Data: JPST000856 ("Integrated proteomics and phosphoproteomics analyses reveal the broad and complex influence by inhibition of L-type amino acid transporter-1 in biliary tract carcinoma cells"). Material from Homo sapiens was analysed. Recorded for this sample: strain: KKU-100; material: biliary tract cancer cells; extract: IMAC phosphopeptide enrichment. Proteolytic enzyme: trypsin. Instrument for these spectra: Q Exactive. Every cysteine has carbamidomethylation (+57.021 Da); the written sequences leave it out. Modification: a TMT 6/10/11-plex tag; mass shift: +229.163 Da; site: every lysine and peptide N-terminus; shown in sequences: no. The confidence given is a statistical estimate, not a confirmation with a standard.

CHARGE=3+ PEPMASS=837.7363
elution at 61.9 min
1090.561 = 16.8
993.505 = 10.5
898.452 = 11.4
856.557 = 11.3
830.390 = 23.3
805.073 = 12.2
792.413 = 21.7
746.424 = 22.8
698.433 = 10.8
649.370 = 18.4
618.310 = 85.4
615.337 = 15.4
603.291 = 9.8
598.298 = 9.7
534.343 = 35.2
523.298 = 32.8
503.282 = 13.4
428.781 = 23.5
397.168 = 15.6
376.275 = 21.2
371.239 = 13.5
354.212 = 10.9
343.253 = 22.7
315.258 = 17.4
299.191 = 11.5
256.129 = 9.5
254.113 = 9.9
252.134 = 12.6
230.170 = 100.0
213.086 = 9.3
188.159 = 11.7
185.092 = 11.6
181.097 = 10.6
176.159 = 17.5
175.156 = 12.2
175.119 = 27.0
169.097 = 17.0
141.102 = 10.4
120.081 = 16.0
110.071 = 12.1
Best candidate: LCDPDGLS[+79.9663]DEEDQKPVR [99%]
PTMs: phosphorylation on S8
Monoisotopic mass: 2510.1766 Da
Intensity explained: 52%
Cleavages seen: 8 of 16
Protein: Protein cramped-like (CRAMP1, Q96RY5)
Organism: Homo sapiens
Fragment annotation:
1090.561 = 16.8 (?)
993.505 = 10.5 (?)
898.452 = 11.4 (y14-H3PO4++)
856.557 = 11.3 (y5)
830.390 = 23.3 (b5)
805.073 = 12.2 (prec-H3PO4+++)
792.413 = 21.7 (y12-H3PO4++)
746.424 = 22.8 (?)
698.433 = 10.8 (?)
649.370 = 18.4 (?)
618.310 = 85.4 (b3)
615.337 = 15.4 (y8++)
603.291 = 9.8 (?)
598.298 = 9.7 (?)
534.343 = 35.2 (?)
523.298 = 32.8 (?)
503.282 = 13.4 (b2)
428.781 = 23.5 (y5++)
397.168 = 15.6 (?)
376.275 = 21.2 (?)
371.239 = 13.5 (y3)
354.212 = 10.9 (y3-NH3)
343.253 = 22.7 (b1)
315.258 = 17.4 (a1)
299.191 = 11.5 (?)
256.129 = 9.5 (?)
254.113 = 9.9 (?)
252.134 = 12.6 (?)
230.170 = 100.0 (tag ion)
213.086 = 9.3 (?)
188.159 = 11.7 (?)
185.092 = 11.6 (?)
181.097 = 10.6 (?)
176.159 = 17.5 (?)
175.156 = 12.2 (?)
175.119 = 27.0 (y1)
169.097 = 17.0 (?)
141.102 = 10.4 (?)
120.081 = 16.0 (?)
110.071 = 12.1 (?)